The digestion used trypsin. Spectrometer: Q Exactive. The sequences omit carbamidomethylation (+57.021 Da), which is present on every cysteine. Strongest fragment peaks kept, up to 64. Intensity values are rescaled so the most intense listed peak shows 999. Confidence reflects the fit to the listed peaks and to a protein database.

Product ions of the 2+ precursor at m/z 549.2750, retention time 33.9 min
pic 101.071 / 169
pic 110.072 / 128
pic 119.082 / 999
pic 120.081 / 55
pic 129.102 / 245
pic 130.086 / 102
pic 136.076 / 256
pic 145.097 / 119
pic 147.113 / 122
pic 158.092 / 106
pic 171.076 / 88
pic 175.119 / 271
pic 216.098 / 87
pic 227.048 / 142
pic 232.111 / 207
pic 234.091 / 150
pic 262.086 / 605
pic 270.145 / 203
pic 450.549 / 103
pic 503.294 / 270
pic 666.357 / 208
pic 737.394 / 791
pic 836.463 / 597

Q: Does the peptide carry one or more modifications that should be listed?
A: The answer is no.

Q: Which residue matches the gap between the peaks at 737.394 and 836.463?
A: The distance between the peaks is 99.069, which fits the residue mass of valine (V), 99.068.

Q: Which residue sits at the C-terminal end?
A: R = arginine.

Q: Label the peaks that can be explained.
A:
175.12  y1+ +R
503.29  y4+ +SQL
666.36  y5+ +Y
737.39  y6+ +A
836.46  y7+ +V
262.09  b2+ +TC
158.09  y1-NH3+
234.09  a2+
216.10  int(SQ)
101.07  immonium Q
136.08  immonium Y

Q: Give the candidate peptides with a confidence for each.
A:
- TCVAYSQLR [confident, 99%]